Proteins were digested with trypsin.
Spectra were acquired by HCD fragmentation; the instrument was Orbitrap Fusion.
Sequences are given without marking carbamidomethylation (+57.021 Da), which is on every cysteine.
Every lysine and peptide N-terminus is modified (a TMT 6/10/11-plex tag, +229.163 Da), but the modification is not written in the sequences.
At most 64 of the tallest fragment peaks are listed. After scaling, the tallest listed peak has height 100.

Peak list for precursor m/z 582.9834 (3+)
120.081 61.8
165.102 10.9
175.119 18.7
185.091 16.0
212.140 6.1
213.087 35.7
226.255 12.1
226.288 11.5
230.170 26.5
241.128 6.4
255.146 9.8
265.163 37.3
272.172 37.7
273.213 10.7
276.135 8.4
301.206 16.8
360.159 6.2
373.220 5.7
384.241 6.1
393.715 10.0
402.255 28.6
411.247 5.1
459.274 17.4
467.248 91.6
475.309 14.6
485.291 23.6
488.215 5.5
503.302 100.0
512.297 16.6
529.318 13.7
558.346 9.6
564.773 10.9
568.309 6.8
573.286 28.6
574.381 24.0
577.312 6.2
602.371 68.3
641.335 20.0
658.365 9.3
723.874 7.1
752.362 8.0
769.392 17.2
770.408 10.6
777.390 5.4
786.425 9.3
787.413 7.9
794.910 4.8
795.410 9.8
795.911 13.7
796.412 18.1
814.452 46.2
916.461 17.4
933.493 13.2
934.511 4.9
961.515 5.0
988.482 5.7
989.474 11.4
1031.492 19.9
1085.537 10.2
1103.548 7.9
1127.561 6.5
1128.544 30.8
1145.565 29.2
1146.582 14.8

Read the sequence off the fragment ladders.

Neutral precursor mass: 1745.928 Da, from m/z 582.9834 at charge 3+.

Start at 19.018 (water plus a proton) and follow the y series from the C-terminus:
y1 175.119: +156.101 = R
y2 272.172: +97.053 = P
y4 529.318: +257.146 = a gap consistent with R + T
y5 658.365: +129.047 = E
y6 786.425: +128.060 = Q
y7 933.493: +147.068 = F
y9 1145.565: +212.072 = a gap consistent with D + P
Delta (MH+ - last y): 601.37 = an unread stretch

Series: b; read from: N-terminus; start: a proton (1.007):
b1 301.206: +300.199 = A with the terminal +229.16
b2 402.255: +101.049 = T
b3 503.302: +101.047 = T
b4 602.371: +99.069 = V
b6 814.452: +212.081 = a gap consistent with D + P
b7 961.515: +147.063 = F

Together the steps give ATTV[gap 212.081]FQE[gap 257.146]PR, with each open stretch written as its mass.

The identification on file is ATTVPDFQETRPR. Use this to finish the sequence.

- PD: calculated 212.080, observed 212.081
- TR: calculated 257.149, observed 257.146
Its calculated mass is 1745.926 Da, and the precursor gives 1745.928.

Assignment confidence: 0.99
Fragment assignments: 175.119 is y1; 272.172 is y2; 529.318 is y4; 265.163 is y4^2+; 658.365 is y5; 786.425 is y6; 393.715 is y6^2+; 933.493 is y7; 467.248 is y7^2+; 1145.565 is y9; 573.286 is y9^2+; 723.874 is y12^2+; 301.206 is b1; 402.255 is b2; 503.302 is b3; 602.371 is b4; 814.452 is b6; 961.515 is b7; 255.146 is y2-NH3; 411.247 is y3-NH3; 512.297 is y4-NH3; 641.335 is y5-NH3; 769.392 is y6-NH3; 916.461 is y7-NH3; 1031.492 is y8-NH3; 1127.561 is y9-H2O; 1128.544 is y9-NH3; 564.773 is y9-NH3^2+; 384.241 is b2-H2O; 485.291 is b3-H2O; 273.213 is a1; 475.309 is a3; 577.312 is p-NH3^3+; 185.091 is internal-PD-CO; 213.087 is internal-PD; 276.135 is internal-FQ; 488.215 is internal-PDFQ; 120.081 is immonium F; 230.170 is cleaved tag